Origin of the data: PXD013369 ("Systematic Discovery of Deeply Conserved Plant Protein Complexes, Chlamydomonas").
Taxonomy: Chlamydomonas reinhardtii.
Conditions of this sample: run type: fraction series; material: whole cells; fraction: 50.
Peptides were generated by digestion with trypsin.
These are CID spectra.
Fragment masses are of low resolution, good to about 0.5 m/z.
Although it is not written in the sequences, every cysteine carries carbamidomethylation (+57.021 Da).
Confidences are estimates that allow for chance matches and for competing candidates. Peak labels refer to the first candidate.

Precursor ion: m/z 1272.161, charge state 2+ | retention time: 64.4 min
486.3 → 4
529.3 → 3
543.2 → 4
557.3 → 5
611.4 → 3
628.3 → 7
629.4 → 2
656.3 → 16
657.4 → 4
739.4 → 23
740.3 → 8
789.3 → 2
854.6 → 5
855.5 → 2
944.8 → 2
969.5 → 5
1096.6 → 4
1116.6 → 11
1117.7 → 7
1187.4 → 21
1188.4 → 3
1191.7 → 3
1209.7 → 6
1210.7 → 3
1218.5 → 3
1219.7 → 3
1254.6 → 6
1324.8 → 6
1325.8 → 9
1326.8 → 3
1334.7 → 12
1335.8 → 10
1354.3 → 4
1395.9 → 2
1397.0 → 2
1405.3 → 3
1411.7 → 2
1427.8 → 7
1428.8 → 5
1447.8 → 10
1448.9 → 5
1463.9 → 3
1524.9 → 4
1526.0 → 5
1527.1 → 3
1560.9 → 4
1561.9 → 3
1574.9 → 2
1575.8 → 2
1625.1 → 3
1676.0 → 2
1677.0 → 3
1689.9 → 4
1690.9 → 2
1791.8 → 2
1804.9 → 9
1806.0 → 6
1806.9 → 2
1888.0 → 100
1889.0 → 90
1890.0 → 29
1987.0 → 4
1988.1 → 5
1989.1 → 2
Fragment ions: 486.3 b5; 529.3 a6; 557.3 b6; 656.3 b7; 657.4 b7 13C; 739.4 y7; 740.3 y7 13C; 854.6 y8; 855.5 y8 13C; 969.5 y9; 1096.6 b11; 1116.6 y10; 1117.7 y10 13C; 1187.4 y22++; 1191.7 b12-H2O; 1209.7 b12; 1210.7 b12 13C; 1334.7 y12; 1335.8 y12 13C; 1427.8 b14; 1428.8 b14 13C; 1447.8 y13; 1448.9 y13 13C; 1560.9 y14; 1561.9 y14 13C; 1574.9 b15; 1575.8 b15 13C; 1676.0 y15; 1677.0 y15 13C; 1689.9 b16; 1690.9 b16 13C; 1804.9 b17; 1806.0 b17 13C; 1888.0 y17; 1889.0 y17 13C; 1987.0 y18; 1988.1 y18 13C
Hits:
1) GLPFAAVPDDIIAFFDDPSLGIPR | confident
PTMs: none | Formula: C120H179N27O34 | Monoisotopic mass: 2542.3108 Da | Protein match: RRM domain-containing protein (CHLRE_17g741850v5, A8JE98) | Position in protein: 204-227 | Protein's organism: Chlamydomonas reinhardtii | Observed mass: 2542.307 Da | Residues whose order the peaks leave open: G1-L2, P3-A5, P8-D9, A13-F14, P18-R24